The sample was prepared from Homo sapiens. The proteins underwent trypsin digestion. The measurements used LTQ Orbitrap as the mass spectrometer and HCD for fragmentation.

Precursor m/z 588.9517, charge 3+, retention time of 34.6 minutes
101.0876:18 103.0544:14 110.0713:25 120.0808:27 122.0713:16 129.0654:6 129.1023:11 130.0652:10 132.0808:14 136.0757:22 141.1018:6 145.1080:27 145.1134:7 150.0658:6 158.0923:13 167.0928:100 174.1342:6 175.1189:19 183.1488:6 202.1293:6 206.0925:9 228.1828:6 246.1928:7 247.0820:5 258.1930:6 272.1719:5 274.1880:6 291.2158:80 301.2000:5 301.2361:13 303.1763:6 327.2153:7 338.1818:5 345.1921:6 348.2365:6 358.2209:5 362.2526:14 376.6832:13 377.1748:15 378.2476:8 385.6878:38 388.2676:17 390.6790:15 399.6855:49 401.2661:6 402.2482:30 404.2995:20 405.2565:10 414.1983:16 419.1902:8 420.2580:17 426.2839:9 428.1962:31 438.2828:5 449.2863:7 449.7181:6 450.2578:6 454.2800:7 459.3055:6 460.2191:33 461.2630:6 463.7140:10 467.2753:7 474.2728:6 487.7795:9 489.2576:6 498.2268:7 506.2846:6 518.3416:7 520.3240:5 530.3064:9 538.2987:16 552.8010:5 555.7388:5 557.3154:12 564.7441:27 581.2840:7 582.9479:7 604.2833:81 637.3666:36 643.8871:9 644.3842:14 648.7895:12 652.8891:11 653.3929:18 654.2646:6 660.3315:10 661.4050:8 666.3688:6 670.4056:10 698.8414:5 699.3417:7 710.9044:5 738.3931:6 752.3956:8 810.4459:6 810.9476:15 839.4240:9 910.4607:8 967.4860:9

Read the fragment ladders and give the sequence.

A precursor at m/z 588.9517 with charge 3+ means a neutral mass of 1763.833 Da.

y series, C-terminal residue first, counted from water plus a proton (19.018):
y1 175.1189: +156.1011 = R
y2 338.1818: +163.0629 = Y
y4 538.2987: +200.1169 = a gap that may be L/I + S, or T + V (this step gives no order)
y5 637.3666: +99.0679 = V
y6 752.3956: +115.0290 = D
y7 839.4240: +87.0284 = S
y8 910.4607: +71.0367 = A
y9 967.4860: +57.0253 = G
Whole peptide (MH+) minus the last y ion: 797.35 = a stretch that the mass alone does not identify

Starting from a proton (1.007), the b series reads from the N-terminus:
b1 202.1293: +201.1220 = G with the terminal +144.10
b2 303.1763: +101.0470 = T
b3 489.2576: +186.0813 = W
b4 604.2833: +115.0257 = D

Between the cleavages of b 604.2833 and y 967.4860, by the precursor mass: 194.08 = H(+57.02)

Partial sequence: (+144.10)-GTWDH(+57.02)GASDV<200.1169>YR.

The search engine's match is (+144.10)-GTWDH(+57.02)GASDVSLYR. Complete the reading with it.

SL weighs 200.116, for the gap of 200.1169.
The whole peptide comes to 1763.835 Da, against 1763.833 measured.

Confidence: fairly high
Peak annotations:
* 604.2833 = b4
* 399.6855 = b5++
* 637.3666 = y5
* 428.1962 = b6++
* 145.1080 = whole tag
* 564.7441 = b9++
* 110.0713 = immonium H
* 136.0757 = immonium Y
* 175.1189 = y1
* 538.2987 = y4
* 390.6790 = b5-H2O++
* 158.0923 = y1-NH3
* 648.7895 = b11-H2O++
* 463.7140 = b7++
* 967.4860 = y9
* 839.4240 = y7
* 419.1902 = b6-H2O++
* 910.4607 = y8
* 752.3956 = y6
* 581.2840 = y10++
* 498.2268 = b8-H2O++
* 582.9479 = precursor-H2O+++
* 202.1293 = b1
* 489.2576 = b3
* 303.1763 = b2
* 461.2630 = a3
* 174.1342 = a1
* 338.1818 = y2
* 555.7388 = b9-H2O++